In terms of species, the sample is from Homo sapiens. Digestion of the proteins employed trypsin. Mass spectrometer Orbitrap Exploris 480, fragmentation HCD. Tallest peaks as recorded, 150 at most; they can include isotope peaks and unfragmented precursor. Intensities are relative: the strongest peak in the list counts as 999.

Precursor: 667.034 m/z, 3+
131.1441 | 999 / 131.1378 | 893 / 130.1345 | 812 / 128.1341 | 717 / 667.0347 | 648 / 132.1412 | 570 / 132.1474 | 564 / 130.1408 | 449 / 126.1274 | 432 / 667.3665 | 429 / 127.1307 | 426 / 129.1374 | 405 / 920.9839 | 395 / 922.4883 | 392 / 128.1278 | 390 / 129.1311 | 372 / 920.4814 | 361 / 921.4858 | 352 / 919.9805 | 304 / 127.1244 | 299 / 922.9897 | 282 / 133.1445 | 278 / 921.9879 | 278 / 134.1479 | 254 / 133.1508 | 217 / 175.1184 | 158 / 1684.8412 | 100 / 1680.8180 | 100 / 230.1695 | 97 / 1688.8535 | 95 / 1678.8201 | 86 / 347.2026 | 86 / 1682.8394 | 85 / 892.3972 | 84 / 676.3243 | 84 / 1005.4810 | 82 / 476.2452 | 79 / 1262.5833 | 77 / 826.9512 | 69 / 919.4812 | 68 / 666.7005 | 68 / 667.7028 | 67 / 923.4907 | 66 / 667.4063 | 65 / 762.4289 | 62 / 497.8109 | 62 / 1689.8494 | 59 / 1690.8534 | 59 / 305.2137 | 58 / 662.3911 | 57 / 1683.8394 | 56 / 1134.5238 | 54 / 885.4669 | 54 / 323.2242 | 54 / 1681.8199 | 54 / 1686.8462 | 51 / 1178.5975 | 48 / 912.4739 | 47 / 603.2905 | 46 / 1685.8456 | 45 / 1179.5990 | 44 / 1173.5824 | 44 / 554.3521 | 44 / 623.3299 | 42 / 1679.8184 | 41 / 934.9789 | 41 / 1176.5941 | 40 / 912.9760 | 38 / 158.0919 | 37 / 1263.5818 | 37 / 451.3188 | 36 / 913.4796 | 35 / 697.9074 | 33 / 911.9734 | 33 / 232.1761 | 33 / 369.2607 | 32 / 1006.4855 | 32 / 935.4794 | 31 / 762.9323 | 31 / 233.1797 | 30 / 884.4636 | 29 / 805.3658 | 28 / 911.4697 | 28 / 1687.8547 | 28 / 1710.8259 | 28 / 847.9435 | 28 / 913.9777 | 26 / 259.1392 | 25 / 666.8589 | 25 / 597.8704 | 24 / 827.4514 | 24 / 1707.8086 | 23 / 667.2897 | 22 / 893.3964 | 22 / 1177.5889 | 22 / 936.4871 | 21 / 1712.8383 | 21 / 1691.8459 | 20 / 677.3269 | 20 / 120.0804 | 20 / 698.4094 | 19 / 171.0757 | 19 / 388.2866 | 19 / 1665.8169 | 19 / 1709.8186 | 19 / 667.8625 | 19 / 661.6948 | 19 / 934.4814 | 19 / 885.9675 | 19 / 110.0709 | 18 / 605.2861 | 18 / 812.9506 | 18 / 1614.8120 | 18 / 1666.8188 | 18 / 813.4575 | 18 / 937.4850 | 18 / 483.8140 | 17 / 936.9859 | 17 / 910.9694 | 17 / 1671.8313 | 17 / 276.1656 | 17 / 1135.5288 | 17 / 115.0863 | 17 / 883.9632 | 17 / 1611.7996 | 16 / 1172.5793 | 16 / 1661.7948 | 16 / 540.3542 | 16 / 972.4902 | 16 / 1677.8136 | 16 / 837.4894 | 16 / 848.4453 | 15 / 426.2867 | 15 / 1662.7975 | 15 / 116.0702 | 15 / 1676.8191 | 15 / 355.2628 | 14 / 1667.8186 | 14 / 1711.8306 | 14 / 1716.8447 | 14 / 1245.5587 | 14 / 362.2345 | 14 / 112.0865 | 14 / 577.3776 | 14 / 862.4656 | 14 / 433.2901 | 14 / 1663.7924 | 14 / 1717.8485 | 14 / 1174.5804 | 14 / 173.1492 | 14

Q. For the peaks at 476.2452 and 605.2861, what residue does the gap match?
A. The interval measures 129.0409 and matches glutamate (E), residue mass 129.0426.

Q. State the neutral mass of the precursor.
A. Multiplying (m/z − 1.00728) by 3 gives a neutral mass of 1998.080 Da.

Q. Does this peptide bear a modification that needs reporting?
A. Yes. Mods: a TMTpro tag on the N-terminus, a TMTpro tag on K1 and deamidation on Q9.

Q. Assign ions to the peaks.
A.
imm R-NH3 112.0865
tag reporter 126.1274
tag reporter 127.1244
tag reporter 127.1307
tag reporter 128.1278
tag reporter 128.1341
tag reporter 129.1311
tag reporter 129.1374
tag reporter 130.1345
tag reporter 130.1408
tag reporter 131.1378
tag reporter 131.1441
tag reporter 132.1412
tag reporter 132.1474
tag reporter 133.1445
tag reporter 133.1508
tag reporter 134.1479
y1-NH3+ 158.0919
y1+ 175.1184
y2-NH3+ 259.1392
y2+ 276.1656
tag ion 305.2137
y3+ 347.2026
b1++ 369.2607
b2++ 433.2901
y4+ 476.2452
b3++ 497.8109
b4++ 554.3521
b5++ 597.8704
y5+ 605.2861
b6++ 662.3911
precursor+++ 667.0347
precursor+++ isotope 667.3665
precursor+++ 2nd isotope 667.7028
y6+ 676.3243
y6+ isotope 677.3269
b7++ 697.9074
b7++ isotope 698.4094
b8++ 762.4289
b8++ isotope 762.9323
y7+ 805.3658
b9++ 826.9512
b9++ isotope 827.4514
b10++ 862.4656
y8+ 892.3972
y8+ isotope 893.3964
y9+ 1005.4810
y9+ isotope 1006.4855
y10+ 1134.5238
y10+ isotope 1135.5288
y11-NH3+ 1245.5587
y11+ 1262.5833
y11+ isotope 1263.5818

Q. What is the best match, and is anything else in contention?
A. (tmtpro)-K(tmtpro)QELSEAEQ(deam)ATR (prob. 0.99)

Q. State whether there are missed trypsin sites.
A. 1: after K1.

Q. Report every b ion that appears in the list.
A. b1, b2, b3, b4, b5, b6, b7, b8, b9 and b10.

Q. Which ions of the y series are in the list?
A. y1, y2, y3, y4, y5, y6, y7, y8, y9, y10 and y11.

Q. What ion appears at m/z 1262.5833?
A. Assignment for m/z 1262.5833: y11+, i.e. the last 11 residues (QELSEAEQATR), charge 1+.